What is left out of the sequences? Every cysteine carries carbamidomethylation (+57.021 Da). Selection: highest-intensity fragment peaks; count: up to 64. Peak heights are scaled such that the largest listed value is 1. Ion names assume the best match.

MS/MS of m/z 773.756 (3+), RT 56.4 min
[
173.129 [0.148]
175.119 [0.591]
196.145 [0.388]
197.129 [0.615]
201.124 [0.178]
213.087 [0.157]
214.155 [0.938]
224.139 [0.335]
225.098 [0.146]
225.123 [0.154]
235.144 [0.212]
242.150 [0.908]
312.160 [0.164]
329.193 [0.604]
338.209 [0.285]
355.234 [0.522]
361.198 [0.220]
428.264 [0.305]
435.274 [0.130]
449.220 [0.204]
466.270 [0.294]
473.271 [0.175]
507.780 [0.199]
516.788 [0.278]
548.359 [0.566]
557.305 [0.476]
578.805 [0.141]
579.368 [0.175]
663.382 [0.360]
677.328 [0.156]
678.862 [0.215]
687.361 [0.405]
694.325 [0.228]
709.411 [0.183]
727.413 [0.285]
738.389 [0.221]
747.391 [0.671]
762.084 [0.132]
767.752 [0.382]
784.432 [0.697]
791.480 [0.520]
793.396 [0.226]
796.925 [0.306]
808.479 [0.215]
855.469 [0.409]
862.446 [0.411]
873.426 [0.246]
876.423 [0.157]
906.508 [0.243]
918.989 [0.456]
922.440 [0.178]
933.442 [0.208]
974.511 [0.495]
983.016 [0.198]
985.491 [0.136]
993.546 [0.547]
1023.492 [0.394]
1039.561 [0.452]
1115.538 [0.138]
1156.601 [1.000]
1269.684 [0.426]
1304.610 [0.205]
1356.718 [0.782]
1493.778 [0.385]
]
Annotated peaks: y1+ at 175.119, y3+ at 435.274, y4+ at 548.359, y5+ at 663.382, y6+ at 791.480, y7+ at 906.508, y8+ at 993.546, y9+ at 1156.601, y9++ at 578.805, y10+ at 1269.684, y11+ at 1356.718, y11++ at 678.862, y12+ at 1493.778, y12++ at 747.391, y13++ at 796.925, y14++ at 862.446, y15++ at 918.989, y16++ at 983.016, y17++ at 1039.561, b2+ at 242.150, b3+ at 355.234, b6+ at 727.413, y12-H2O++ at 738.389, y16-NH3++ at 974.511, b2-H2O+ at 224.139, b2-NH3+ at 225.123, b3-NH3+ at 338.209, b4-NH3+ at 466.270, b6-H2O+ at 709.411, b7-H2O+ at 808.479, b8-H2O++ at 473.271, b9-H2O++ at 516.788, a2+ at 214.155, precursor-H2O+++ at 767.752, internal-SI-CO at 173.129, internal-SI at 201.124, internal-HS at 225.098
What it could be:
#1 QLLQLMVHSIYSDKDIFLR (confidence 0.99)
Formula: C106H171N27O29S
From protein: Chaperone protein HtpG (htpG, Q0RIP0)
Position in protein: 20-38
Organism: Frankia alni
Neutral mass: 2318.246 Da

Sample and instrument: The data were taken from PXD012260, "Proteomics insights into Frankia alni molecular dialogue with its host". Organism: Frankia alni ACN14a. Conditions of this sample: strain: ACN14a. The protease used was trypsin. For these measurements the instrument was Q Exactive.